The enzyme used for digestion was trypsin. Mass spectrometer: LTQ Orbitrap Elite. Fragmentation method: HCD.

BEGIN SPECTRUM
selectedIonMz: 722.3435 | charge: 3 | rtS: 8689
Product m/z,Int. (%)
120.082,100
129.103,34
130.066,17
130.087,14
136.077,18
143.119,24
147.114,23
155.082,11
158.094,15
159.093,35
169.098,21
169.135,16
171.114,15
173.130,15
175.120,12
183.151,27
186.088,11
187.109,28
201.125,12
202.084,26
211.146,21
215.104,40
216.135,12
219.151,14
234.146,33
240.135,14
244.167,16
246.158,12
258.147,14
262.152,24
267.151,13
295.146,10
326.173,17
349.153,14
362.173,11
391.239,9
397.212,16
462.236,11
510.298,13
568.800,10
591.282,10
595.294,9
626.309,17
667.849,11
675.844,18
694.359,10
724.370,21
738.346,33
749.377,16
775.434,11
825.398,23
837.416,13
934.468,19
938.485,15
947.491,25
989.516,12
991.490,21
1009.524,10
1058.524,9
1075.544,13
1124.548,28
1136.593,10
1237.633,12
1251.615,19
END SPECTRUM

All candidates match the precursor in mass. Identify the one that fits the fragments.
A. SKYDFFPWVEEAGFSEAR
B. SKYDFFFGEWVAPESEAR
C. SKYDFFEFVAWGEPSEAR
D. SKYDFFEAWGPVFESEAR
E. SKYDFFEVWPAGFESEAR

Which one? D, SKYDFFEAWGPVFESEAR.

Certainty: 0.99
Labelled peaks: 175.12 (y1), 246.16 (y2), 462.24 (y4), 591.28 (y5), 738.35 (y6), 837.42 (y7), 934.47 (y8), 991.49 (y9), 216.14 (b2), 158.09 (y1-17), 362.17 (b3-17), 120.08 (Imm-F), 136.08 (Imm-Y), 159.09 (Imm-W)